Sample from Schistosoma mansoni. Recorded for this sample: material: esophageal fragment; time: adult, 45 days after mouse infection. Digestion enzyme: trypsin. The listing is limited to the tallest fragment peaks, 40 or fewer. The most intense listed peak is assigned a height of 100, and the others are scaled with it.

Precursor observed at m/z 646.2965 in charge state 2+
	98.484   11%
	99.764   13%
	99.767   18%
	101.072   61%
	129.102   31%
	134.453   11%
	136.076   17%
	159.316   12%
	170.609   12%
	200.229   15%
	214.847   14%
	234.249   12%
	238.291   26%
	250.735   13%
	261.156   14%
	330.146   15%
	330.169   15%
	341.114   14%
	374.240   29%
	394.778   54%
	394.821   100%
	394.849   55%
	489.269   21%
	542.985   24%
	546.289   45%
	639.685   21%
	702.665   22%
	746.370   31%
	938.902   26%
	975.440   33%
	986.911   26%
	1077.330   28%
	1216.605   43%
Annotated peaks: 261.16: y3; 374.24: y4; 489.27: y5; 546.29: y6; 746.37: y8; 975.44: y10; 129.10: y1-H2O; 101.07: immonium Q
Candidates, best first:
#1 TSQNDAEGDLGGK (prob. 0.90)
Modified residues: none | Calculated monoisotopic mass: 1290.5688 Da | Precursor mass error: +7.5 ppm | Explained intensity: 30%